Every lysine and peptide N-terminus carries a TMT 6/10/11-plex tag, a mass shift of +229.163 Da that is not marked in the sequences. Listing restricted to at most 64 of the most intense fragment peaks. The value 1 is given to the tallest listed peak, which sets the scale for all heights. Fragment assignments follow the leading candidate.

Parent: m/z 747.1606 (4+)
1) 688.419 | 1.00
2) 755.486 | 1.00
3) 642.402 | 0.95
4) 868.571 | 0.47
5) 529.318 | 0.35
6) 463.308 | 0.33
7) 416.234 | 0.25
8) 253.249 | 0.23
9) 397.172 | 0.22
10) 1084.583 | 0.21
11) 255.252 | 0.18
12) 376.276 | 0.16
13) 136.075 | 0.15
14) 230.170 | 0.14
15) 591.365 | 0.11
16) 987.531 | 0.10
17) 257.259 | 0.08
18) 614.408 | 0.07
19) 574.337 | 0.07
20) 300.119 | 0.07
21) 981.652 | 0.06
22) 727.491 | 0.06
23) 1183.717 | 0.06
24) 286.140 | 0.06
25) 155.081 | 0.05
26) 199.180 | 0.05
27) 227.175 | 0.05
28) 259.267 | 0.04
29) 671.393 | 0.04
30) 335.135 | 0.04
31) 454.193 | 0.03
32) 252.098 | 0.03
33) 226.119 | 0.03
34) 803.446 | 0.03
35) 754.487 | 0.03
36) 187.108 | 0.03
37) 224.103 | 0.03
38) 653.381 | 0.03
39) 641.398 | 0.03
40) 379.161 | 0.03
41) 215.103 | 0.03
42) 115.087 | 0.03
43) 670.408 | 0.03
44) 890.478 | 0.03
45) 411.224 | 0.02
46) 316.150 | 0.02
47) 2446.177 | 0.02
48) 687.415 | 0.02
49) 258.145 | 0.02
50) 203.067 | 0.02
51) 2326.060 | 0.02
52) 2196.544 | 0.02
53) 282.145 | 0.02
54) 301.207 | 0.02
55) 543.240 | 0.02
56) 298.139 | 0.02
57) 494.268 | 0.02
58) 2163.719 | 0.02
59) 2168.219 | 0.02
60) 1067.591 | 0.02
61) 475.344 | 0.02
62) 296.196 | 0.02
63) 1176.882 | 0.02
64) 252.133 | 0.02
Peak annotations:
376.276	y1
463.308	y2
591.365	y3
688.419	y4
803.446	y5
890.478	y6
987.531	y7
494.268	y7²⁺
1084.583	y8
301.207	b1
416.234	b2
529.318	b3
642.402	b4
755.486	b5
868.571	b6
981.652	b7
1183.717	b9
574.337	y3-NH3
670.408	y4-H2O
671.393	y4-NH3
614.408	a4
727.491	a5
155.081	int GP
187.108	int DV-CO
199.180	int LL-CO
203.067	int SD
215.103	int DV
226.119	int PQ
227.175	int LL
252.133	int GPP
282.145	int PPS
286.140	int DGL
298.139	int LSD-H2O
300.119	int PSD
316.150	int LSD
335.135	int YNG
397.172	int PPSD
136.075	imm Y
230.170	cleaved tag
Candidates, best first:
- ADLLILLSDVDGLYNGPPSDPQSK | confident
Molecular formula: C128[13C]8H219N29[15N]2O43
Monoisotopic mass: 2984.6112 Da
Error: +0.7 ppm
Explained intensity: 86%
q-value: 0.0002
Species: Pisum sativum
Order not shown by the fragments: S8-D9, V10-G16

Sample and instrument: Source species: Lathyrus oleraceus subsp. oleraceus. The digesting enzyme was trypsin. Which instrument? Q Exactive.